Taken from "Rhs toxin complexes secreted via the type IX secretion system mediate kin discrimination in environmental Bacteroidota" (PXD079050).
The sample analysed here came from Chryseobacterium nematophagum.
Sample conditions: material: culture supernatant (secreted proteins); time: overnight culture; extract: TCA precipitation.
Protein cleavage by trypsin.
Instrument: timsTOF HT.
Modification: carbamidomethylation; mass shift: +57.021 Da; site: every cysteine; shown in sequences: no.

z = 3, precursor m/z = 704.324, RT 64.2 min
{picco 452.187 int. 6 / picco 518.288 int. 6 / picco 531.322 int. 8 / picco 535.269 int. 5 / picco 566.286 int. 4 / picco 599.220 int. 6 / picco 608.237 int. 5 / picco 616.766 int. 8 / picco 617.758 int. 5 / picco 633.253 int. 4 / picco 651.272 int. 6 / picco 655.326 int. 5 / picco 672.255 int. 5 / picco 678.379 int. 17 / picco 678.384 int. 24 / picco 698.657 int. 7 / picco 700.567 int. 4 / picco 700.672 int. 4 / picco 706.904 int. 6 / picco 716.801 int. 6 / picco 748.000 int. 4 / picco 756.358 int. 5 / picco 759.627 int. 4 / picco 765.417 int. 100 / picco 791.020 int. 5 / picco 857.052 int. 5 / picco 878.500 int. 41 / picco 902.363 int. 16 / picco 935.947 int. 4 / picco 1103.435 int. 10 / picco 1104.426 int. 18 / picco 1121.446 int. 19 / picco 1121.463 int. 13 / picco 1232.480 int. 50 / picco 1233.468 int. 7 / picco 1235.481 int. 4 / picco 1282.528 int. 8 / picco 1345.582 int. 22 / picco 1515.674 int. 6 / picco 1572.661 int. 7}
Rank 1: DGSYHQVDSDQLSFELAAK isolated at M+1
How sure: medium, 65%
Alternatives: DGSYHQVDSDQ[+0.9840]LSFELAAK - very low, 25%
Protein: Elongation factor G (fusA, A0A3M7LG00)
Taxon: Chryseobacterium nematophagum
Measured neutral mass: 2109.950 Da (M+1 peak)
Peak labels for the first candidate: {"y7+": 765.417, "b11+": 1232.480, "y8+": 878.500, "y6+": 678.384, "b12+": 1345.582, "b10+": 1104.426, "b8+": 902.363, "y5+": 531.322, "b13++": 716.801, "b11-NH3++": 608.237}